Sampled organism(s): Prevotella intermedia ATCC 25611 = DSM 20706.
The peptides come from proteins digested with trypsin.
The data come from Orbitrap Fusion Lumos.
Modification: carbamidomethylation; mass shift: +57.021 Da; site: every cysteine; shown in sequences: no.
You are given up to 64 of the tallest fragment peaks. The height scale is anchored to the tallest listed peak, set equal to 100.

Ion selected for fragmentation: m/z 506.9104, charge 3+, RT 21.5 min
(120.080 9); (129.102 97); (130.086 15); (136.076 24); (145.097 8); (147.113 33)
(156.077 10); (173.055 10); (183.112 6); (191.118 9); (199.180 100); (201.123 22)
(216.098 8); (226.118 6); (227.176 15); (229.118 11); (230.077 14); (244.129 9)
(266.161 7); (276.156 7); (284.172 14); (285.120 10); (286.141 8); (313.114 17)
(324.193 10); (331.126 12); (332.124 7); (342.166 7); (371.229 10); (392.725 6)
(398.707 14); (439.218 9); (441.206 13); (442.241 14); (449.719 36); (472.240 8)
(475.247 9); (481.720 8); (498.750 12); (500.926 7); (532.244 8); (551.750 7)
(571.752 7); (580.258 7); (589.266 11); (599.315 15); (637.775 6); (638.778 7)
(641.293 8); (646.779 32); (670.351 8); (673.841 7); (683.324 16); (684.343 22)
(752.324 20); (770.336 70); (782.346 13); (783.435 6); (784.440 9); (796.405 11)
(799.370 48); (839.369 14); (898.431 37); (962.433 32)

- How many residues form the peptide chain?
  14 residues long.

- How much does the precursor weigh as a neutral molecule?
  1517.709 Da, obtained as 3 × (m/z − 1.00728).

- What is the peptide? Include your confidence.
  {"LIDGGTYDNQGTHK": "almost certain"}

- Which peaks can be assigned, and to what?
  m/z 147.113: y_1
m/z 284.172: y_2
m/z 442.241: y_4
m/z 684.343: y_6
m/z 799.370: y_7
m/z 962.433: y_8
m/z 481.720: y_8^2+
m/z 532.244: y_9^2+
m/z 589.266: y_11^2+
m/z 646.779: y_12^2+
m/z 227.176: b_2
m/z 129.102: y_1-H2O
m/z 130.086: y_1-NH3
m/z 266.161: y_2-H2O
m/z 782.346: y_7-NH3
m/z 551.750: y_10-H2O^2+
m/z 580.258: y_11-H2O^2+
m/z 637.775: y_12-H2O^2+
m/z 324.193: b_3-H2O
m/z 199.180: a_2
m/z 216.098: internal GGT
m/z 230.077: internal DGG
m/z 286.141: internal IDG
m/z 331.126: internal DGGT
m/z 136.076: immonium Y